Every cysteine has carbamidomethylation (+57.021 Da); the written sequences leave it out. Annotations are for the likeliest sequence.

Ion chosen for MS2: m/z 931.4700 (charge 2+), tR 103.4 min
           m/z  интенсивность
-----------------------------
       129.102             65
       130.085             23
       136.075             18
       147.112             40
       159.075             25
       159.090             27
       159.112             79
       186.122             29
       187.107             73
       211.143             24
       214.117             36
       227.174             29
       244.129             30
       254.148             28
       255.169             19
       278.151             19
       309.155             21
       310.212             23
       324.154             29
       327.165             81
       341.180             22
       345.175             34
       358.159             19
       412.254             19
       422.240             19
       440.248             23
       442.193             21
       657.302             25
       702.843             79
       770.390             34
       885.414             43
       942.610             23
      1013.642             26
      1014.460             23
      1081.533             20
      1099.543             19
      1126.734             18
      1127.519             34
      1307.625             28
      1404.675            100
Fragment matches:
147.112 → y1+
278.151 → y2+
1081.533 → y8+
1307.625 → y10+
1404.675 → y11+
702.843 → y11++
187.107 → b2+
244.129 → b3+
345.175 → b4+
129.102 → y1-H2O+
130.085 → y1-NH3+
327.165 → b4-H2O+
440.248 → b5-H2O+
159.112 → a2+
159.075 → int. GT
211.143 → int. LP
324.154 → int. PPE
358.159 → int. IDE
657.302 → int. PPEWF
159.090 → Imm-W
Sequence: SVGTLPPEWFIDELMK - secure
Chemical formula: C87H132N18O25S; Precursor mass error: -4.1 ppm; Bond coverage: 8 of 15; Source protein: Uncharacterized protein (NITMOv2_3123, A0A0K2GFZ0); Position in protein: 70-85; Observed mass: 1860.925 Da; Residues the ladder does not order: S1-V2, P7-E8, W9-L14

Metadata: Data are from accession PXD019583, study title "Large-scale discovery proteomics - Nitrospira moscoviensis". Species sampled: Nitrospira moscoviensis. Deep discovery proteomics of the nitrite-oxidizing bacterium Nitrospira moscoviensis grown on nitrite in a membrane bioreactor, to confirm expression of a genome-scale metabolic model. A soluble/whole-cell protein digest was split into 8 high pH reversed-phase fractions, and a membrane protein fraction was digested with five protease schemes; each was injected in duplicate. Recorded for this sample: run type: fraction series; strain: M-1; genome: NZ_CP011801.1; material: cells; medium: NOB mineral salts medium with nitrite; setting: membrane bioreactor, steady state; extract: soluble protein fraction, high pH reversed-phase fractionated; fraction: high pH fraction 7. Digest: trypsin. MS used: Q Exactive.